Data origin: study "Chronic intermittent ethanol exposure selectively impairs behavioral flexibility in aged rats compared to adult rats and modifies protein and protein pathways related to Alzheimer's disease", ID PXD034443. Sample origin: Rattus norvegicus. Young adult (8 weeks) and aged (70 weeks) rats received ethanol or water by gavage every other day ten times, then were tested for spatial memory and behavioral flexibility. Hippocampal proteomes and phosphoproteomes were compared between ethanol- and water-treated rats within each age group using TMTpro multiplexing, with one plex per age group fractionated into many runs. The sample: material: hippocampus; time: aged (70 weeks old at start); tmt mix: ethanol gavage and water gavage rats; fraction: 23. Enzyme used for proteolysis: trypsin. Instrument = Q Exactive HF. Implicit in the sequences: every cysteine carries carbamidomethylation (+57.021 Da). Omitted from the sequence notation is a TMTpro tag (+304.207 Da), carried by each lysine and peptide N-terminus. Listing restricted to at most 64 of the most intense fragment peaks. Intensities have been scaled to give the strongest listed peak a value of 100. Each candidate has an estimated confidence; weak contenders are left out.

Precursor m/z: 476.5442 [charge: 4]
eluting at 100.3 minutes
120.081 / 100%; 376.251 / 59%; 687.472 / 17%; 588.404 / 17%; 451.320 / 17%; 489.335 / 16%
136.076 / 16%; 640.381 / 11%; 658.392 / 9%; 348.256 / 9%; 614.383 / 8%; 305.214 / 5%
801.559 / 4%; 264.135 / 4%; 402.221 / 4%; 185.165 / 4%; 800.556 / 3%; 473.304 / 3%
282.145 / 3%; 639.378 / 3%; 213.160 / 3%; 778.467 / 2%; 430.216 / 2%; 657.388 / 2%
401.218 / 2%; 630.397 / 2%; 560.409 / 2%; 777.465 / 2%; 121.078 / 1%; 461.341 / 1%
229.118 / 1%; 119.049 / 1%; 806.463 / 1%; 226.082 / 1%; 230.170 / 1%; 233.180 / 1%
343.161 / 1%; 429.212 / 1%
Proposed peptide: ALVVLVENFYK
Confidence: 99%
Not ruled out: none found
Modifications: only the fixed ones; Precursor error: +0.1 ppm; Source protein: Protein S100-A16 (S100a16, A6J6N9); Position in protein: 11-21; Organism: Rattus norvegicus; Neutral mass: 1902.148 Da; Order taken from the database: V6-F9
Peak identities: 120.08 imm(F) | 136.08 imm(Y) | 185.17 int(LV-CO) | 213.16 int(LV) | 229.12 int(VE) | 305.21 cleaved tag | 343.16 int(VEN) | 348.26 a1 | 376.25 b1 | 451.32 y1 | 461.34 a2 | 489.34 b2 | 560.41 a3 | 588.40 b3 | 614.38 y2 | 687.47 b4 | 800.56 b5